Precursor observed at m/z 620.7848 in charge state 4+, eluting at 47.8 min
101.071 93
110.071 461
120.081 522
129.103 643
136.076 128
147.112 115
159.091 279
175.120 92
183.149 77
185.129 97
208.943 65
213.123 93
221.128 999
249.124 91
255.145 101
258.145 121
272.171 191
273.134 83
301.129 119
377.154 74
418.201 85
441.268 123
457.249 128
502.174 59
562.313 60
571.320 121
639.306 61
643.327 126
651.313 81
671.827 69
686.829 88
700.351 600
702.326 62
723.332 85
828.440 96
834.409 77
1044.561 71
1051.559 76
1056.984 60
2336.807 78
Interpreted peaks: 175.120 [y1 +R]; 272.171 [y2 +P]; 457.249 [y4 +GQ]; 643.327 [y5 +W]; 700.351 [y6 +G]; 828.440 [y7 +K]; 686.829 [y11^2]; 249.124 [b2 +TF]; 255.145 [y2-NH3]; 1056.984 [y17-H2O^2]; 221.128 [a2]; 273.134 [int(WN-CO)]; 301.129 [int(WN)]; 101.071 [immonium Q]; 110.071 [immonium H]; 120.081 [immonium F]; 159.091 [immonium W]
Proposed peptide: TFTDHM[Oxidation]LM[Oxidation]VEWNDKGWGQPR [0.90]
Modifications: oxidation on M6 and oxidation on M8; Molecular formula: C109H158N30O33S2; Theoretical neutral mass: 2479.1049 Da; Mass error: +2.1 ppm; Explained intensity: 62%; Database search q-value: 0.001; Source protein: Branched-chain-amino-acid aminotransferase, mitochondrial (BCAT2, O15382); Taxon: Homo sapiens

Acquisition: Biological source: Homo sapiens. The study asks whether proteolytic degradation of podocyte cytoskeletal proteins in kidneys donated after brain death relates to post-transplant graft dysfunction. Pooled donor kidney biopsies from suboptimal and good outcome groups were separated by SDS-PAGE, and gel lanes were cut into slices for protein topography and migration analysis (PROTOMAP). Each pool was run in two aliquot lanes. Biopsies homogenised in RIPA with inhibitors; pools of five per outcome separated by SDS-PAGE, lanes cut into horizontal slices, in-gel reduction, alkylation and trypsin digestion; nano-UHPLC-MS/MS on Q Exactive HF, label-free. The sample: run type: fraction series; material: kidney cortex biopsy, pooled; fraction: gel slice 16. Proteolytic enzyme: trypsin. MS instrument: Q Exactive HF.